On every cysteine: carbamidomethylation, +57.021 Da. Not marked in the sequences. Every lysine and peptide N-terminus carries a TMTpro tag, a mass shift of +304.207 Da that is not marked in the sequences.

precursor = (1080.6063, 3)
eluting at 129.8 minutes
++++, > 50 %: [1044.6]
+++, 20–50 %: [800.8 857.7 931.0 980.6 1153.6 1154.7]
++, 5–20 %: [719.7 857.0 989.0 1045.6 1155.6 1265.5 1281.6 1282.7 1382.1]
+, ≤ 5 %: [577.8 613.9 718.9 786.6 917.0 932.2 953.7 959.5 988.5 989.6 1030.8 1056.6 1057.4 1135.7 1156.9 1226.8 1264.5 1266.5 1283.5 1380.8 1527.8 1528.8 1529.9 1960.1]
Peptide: KTDLCPIYIFVQPPSLDVLEQR
ID confidence: 90%
Lower-ranked matches: -
Mods: only the fixed ones
Chemical formula: C136[13C]14H241N31[15N]4O41S
Theoretical neutral mass: 3238.7921 Da
Explained intensity: 55%
Backbone bonds with an ion: 10 of 21
Protein match: Guanylate kinase (Guk1, Q64520)
Location: 112-133
Precursor neutral mass: 3238.797 Da
Matched peaks:
y10(2+): 577.8
b7(2+): 718.9
b8(2+): 800.8
b9(2+): 857.0
b10(2+): 931.0
b3: 953.7
y8: 959.5
b12(2+): 1044.6
y9: 1056.6
y9 13C: 1057.4
y10: 1153.6
b5: 1226.8
y11: 1281.6
y11 13C: 1282.7
y12: 1380.8
y13: 1527.8

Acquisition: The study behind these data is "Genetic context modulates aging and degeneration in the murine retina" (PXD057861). Species of origin: Mus musculus. The sample: material: retina; mixed conditions: nine mouse strains at 4, 12 and 18 months, both sexes, plus pooled carrier channel. Cleaved with trypsin. MS/MS on Orbitrap Eclipse, fragmentation by CID. Fragment masses are of low resolution, good to about 0.5 m/z.